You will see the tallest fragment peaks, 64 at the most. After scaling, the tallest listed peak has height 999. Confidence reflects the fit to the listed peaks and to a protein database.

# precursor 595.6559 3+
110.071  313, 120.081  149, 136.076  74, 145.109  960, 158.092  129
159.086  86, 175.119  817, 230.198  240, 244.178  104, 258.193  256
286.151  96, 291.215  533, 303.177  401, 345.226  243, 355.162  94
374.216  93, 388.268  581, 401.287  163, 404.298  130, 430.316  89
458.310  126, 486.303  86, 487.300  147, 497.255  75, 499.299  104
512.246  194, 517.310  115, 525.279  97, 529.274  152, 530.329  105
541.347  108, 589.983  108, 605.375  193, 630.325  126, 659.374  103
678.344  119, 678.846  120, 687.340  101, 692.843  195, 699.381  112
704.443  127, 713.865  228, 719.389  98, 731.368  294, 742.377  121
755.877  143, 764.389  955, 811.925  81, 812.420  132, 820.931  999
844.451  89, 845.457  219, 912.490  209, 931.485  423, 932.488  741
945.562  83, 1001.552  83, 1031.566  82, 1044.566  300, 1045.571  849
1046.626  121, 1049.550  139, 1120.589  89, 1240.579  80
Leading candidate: [iTRAQ4plex]-ITASMAHNREELLR
Match confidence: near certain
Alternatives: none
Modifications: an iTRAQ 4-plex tag on the N-terminus | Chemical formula: C72[13C]3H129N24[15N]O23S | Calculated monoisotopic mass: 1783.9485 Da | Error: -1.5 ppm | Explained intensity: 39% | Bonds covered: 9 of 13 | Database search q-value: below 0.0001 | Protein's organism: Mus musculus
Interpreted peaks:
110.071  313 <immonium H>, 120.081  149 <unassigned>, 136.076  74 <unassigned>, 145.109  960 <intact tag>, 158.092  129 <y1-NH3>
159.086  86 <unassigned>, 175.119  817 <y1>, 230.198  240 <a1>, 244.178  104 <unassigned>, 258.193  256 <b1>
286.151  96 <unassigned>, 291.215  533 <unassigned>, 303.177  401 <unassigned>, 345.226  243 <unassigned>, 355.162  94 <unassigned>
374.216  93 <unassigned>, 388.268  581 <unassigned>, 401.287  163 <y3>, 404.298  130 <unassigned>, 430.316  89 <unassigned>
458.310  126 <unassigned>, 486.303  86 <unassigned>, 487.300  147 <unassigned>, 497.255  75 <unassigned>, 499.299  104 <b4-H2O>
512.246  194 <unassigned>, 517.310  115 <b4>, 525.279  97 <y8-NH3^2+>, 529.274  152 <unassigned>, 530.329  105 <y4>
541.347  108 <unassigned>, 589.983  108 <precursor-NH3^3+>, 605.375  193 <unassigned>, 630.325  126 <unassigned>, 659.374  103 <y5>
678.344  119 <y11^2+>, 678.846  120 <y11^2+ isotope>, 687.340  101 <unassigned>, 692.843  195 <b11^2+>, 699.381  112 <unassigned>
704.443  127 <unassigned>, 713.865  228 <y12^2+>, 719.389  98 <b6>, 731.368  294 <unassigned>, 742.377  121 <unassigned>
755.877  143 <y13-NH3^2+>, 764.389  955 <y13^2+>, 811.925  81 <unassigned>, 812.420  132 <unassigned>, 820.931  999 <unassigned>
844.451  89 <unassigned>, 845.457  219 <unassigned>, 912.490  209 <y7-NH3>, 931.485  423 <unassigned>, 932.488  741 <unassigned>
945.562  83 <unassigned>, 1001.552  83 <unassigned>, 1031.566  82 <unassigned>, 1044.566  300 <unassigned>, 1045.571  849 <unassigned>
1046.626  121 <unassigned>, 1049.550  139 <y8-NH3>, 1120.589  89 <y9-NH3>, 1240.579  80 <unassigned>

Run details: This one is from Mus musculus. Experimental condition: material: sperm; itraq mix: Cmtm4 knockout and wild type. Proteolysis was carried out with trypsin. What were the spectra measured on? Q Exactive.